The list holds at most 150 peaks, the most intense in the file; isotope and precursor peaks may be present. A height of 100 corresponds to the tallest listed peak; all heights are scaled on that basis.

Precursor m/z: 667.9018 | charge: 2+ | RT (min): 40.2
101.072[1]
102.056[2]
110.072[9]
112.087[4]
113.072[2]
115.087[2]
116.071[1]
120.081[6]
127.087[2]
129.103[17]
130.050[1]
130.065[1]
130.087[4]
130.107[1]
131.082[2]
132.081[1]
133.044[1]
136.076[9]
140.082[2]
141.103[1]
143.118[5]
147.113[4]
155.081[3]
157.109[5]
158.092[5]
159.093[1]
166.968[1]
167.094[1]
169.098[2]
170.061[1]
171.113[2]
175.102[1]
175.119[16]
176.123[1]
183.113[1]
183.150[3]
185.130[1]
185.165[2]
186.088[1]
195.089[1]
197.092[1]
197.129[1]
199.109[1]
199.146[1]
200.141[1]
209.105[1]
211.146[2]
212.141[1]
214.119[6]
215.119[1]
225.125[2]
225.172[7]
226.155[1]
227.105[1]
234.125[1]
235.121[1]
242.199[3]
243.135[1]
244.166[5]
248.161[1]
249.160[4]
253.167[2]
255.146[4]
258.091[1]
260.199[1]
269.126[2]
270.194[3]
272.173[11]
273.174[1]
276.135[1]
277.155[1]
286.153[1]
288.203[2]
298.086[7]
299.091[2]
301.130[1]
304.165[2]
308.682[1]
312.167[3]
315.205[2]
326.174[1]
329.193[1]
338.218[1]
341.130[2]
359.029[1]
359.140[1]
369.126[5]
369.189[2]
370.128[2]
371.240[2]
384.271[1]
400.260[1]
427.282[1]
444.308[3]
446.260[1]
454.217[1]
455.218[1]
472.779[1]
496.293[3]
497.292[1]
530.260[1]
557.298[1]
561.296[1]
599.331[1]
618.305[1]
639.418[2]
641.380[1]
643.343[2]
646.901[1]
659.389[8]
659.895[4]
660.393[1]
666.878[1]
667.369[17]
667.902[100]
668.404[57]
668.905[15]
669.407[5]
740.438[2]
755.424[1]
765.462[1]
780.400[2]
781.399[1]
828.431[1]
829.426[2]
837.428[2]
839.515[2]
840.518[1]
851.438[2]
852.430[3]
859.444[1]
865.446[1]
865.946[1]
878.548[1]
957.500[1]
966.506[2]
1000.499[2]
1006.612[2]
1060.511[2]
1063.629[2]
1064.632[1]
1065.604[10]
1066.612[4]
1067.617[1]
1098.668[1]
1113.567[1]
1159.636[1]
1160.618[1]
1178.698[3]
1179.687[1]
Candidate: RIPEVVAIAGGPR
Est. probability: 99%
Could also be: none found
Mods: none; Formula: C59H103N19O16; Calculated mass: 1333.7830 Da; Precursor error: +4.5 ppm; Intensity explained: 55%; Bond coverage: 10 of 12; Taxon: Streptomyces peucetius; Measured neutral mass: 1333.789 Da; Order not shown by the fragments: P3-E4, A9-G10
Peak identities: 175.119: y1; 272.173: y2; 329.193: y3; 641.380: y7; 740.438: y8; 839.515: y9; 1065.604: y11; 1178.698: y12; 270.194: b2; 496.293: b4; 765.462: b7; 878.548: b8; 1006.612: b10; 1063.629: b11; 157.109: y1-18; 158.092: y1-17; 255.146: y2-17; 312.167: y3-17; 369.189: y4-17; 277.155: y6-17^2; 253.167: b2-17; 242.199: a2; 659.389: prec-17^2; 667.902: prec^2; 186.088: AGG internal; 326.174: PEV internal; 102.056: imm E; 112.087: imm R-17; 176.123: y1+i; 273.174: y2+i; 497.292: b4+i; 659.895: prec-17^2+i; 660.393: prec-17^2+2i; 668.404: prec^2+i; 668.905: prec^2+2i; 669.407: prec^2+3i; 840.518: y9+i; 1064.632: b11+i; 1066.612: y11+i; 1067.617: y11+2i

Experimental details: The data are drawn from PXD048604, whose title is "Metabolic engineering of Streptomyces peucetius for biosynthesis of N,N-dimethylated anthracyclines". organism=Streptomyces peucetius subsp. caesius. The protease used was trypsin. Which instrument and fragmentation? Q Exactive HF and HCD.